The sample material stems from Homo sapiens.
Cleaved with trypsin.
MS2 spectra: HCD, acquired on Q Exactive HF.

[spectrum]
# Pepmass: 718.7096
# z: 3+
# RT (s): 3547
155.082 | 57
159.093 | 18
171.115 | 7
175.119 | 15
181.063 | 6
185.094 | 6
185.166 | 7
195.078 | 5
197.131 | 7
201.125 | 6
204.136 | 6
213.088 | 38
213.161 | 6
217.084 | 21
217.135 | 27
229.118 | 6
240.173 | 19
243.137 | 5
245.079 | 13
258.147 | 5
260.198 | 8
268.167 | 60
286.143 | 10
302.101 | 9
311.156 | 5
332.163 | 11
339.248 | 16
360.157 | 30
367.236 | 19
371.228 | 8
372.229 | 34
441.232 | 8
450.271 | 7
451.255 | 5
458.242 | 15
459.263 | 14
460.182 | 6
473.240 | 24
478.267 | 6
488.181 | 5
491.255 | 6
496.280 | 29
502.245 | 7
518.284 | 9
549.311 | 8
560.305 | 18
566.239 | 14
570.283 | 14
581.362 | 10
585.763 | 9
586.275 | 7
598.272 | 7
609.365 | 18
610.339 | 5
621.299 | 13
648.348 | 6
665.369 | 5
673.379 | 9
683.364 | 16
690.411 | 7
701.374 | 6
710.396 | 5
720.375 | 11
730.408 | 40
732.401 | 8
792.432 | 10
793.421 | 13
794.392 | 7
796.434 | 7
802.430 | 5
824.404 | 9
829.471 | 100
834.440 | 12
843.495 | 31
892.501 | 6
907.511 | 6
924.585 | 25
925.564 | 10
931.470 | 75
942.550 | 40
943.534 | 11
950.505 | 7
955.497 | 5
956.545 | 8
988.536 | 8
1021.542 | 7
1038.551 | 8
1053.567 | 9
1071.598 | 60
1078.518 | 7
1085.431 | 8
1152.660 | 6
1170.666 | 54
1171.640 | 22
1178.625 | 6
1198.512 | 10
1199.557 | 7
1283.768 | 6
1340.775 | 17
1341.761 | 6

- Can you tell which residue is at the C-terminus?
  K (lysine).

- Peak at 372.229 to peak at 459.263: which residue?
  The gap comes to 87.034. The residue that fits is serine (S), residue mass 87.032.

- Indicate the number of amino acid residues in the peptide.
  Its length is 20 residues.

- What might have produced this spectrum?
  * DEGWLAEHM(ox)LILGITSPAGK, probability 99%

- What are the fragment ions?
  {"159.093": "immonium W", "204.136": "y2", "217.084": "a2", "245.079": "b2", "258.147": "y3-NH3", "302.101": "b3", "372.229": "y4", "459.263": "y5", "460.182": "a4", "488.181": "b4", "560.305": "y6", "673.379": "y7", "730.408": "y8", "843.495": "y9", "931.470": "b17-H2O^2+", "955.497": "y18^2+", "1085.431": "b9", "1198.512": "b10"}